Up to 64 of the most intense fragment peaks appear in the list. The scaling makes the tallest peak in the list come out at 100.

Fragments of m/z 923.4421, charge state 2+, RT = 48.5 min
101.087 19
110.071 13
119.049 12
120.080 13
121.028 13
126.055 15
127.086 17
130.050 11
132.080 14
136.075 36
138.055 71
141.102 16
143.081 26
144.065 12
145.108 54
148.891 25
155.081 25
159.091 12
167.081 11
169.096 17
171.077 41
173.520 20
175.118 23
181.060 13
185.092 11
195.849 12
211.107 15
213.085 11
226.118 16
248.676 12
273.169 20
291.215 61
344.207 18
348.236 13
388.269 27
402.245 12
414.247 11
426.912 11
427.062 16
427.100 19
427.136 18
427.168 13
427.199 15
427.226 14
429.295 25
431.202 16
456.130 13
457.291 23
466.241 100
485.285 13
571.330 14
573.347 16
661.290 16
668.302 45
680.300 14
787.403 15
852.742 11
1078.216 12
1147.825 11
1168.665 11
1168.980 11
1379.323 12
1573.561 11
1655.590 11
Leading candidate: [+144.1021]-QALNTDYLDSDYQR
Conf.: 0.99
PTMs: an iTRAQ 4-plex tag on the N-terminus
Monoisotopic mass: 1844.8663 Da
Precursor error: +1.8 ppm
Matched intensity: 29%
Protein match: Endonuclease domain-containing 1 protein (ENDOD1, O94919)
Residues: 128-141
Observed mass: 1844.870 Da
Residues the ladder does not order: T5-D6, Y7-D9, S10-D11, Y12-Q13
Fragment assignments:
101.087 19 unassigned
110.071 13 unassigned
119.049 12 unassigned
120.080 13 unassigned
121.028 13 unassigned
126.055 15 unassigned
127.086 17 unassigned
130.050 11 unassigned
132.080 14 unassigned
136.075 36 immonium Y
138.055 71 unassigned
141.102 16 unassigned
143.081 26 unassigned
144.065 12 unassigned
145.108 54 whole tag
148.891 25 unassigned
155.081 25 unassigned
159.091 12 unassigned
167.081 11 unassigned
169.096 17 unassigned
171.077 41 unassigned
173.520 20 unassigned
175.118 23 y1
181.060 13 unassigned
185.092 11 unassigned
195.849 12 unassigned
211.107 15 unassigned
213.085 11 unassigned
226.118 16 unassigned
248.676 12 unassigned
273.169 20 b1
291.215 61 unassigned
344.207 18 b2
348.236 13 unassigned
388.269 27 unassigned
402.245 12 unassigned
414.247 11 unassigned
426.912 11 unassigned
427.062 16 unassigned
427.100 19 unassigned
427.136 18 unassigned
427.168 13 unassigned
427.199 15 unassigned
427.226 14 unassigned
429.295 25 a3
431.202 16 unassigned
456.130 13 unassigned
457.291 23 b3
466.241 100 y3
485.285 13 unassigned
571.330 14 b4
573.347 16 unassigned
661.290 16 unassigned
668.302 45 y5
680.300 14 unassigned
787.403 15 b6
852.742 11 unassigned
1078.216 12 unassigned
1147.825 11 unassigned
1168.665 11 unassigned
1168.980 11 unassigned
1379.323 12 unassigned
1573.561 11 unassigned
1655.590 11 unassigned

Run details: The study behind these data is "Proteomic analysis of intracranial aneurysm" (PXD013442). Sample species: Homo sapiens. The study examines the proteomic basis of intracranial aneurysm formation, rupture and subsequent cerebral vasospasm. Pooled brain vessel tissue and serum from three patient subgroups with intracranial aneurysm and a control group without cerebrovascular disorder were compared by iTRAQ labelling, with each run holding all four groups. Sample conditions: material: brain vessel tissue; groups in itraq mix: control and three intracranial aneurysm subgroups (pooled). Proteolysis was carried out with trypsin. Acquisition: HCD on LTQ Orbitrap.